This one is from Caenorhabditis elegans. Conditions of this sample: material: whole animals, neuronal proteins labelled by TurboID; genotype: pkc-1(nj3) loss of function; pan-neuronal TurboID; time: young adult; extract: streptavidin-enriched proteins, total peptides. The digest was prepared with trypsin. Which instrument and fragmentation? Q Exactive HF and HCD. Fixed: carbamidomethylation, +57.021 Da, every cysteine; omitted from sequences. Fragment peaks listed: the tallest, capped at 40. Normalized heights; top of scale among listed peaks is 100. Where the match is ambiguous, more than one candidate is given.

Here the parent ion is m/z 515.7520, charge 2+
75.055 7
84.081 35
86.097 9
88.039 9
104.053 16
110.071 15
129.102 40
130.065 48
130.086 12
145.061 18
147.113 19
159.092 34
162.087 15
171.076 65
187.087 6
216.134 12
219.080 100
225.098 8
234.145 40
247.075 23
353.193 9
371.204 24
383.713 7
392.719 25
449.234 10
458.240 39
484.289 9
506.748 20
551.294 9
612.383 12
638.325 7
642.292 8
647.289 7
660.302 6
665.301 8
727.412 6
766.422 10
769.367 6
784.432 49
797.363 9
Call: DMGDKIHSK
Estimated confidence: 99%
Modified residues: none | Chemical formula: C42H71N13O15S | Monoisotopic mass: 1029.4913 Da | Error: -1.8 ppm | Cleavages seen: 8 of 8 | Protein match: Propionyl-CoA carboxylase alpha chain, mitochondrial (pcca-1, Q19842) | Protein positions: 159-167 | Residues whose order the peaks leave open: none
Matched peaks: 147.11: y1+, 234.15: y2+, 371.20: y3+, 484.29: y4+, 612.38: y5+, 727.41: y6+, 784.43: y7+, 392.72: y7++, 458.24: y8++, 247.08: b2+, 660.30: b6+, 797.36: b7+, 129.10: y1-H2O+, 130.09: y1-NH3+, 216.13: y2-H2O+, 353.19: y3-H2O+, 766.42: y7-H2O+, 383.71: y7-H2O++, 449.23: y8-H2O++, 642.29: b6-H2O+, 88.04: a1+, 219.08: a2+, 769.37: a7+, 506.75: precursor-H2O++, 225.10: internal HS, 84.08: Imm-K-NH3, 86.10: Imm-L/I, 104.05: Imm-M, 110.07: Imm-H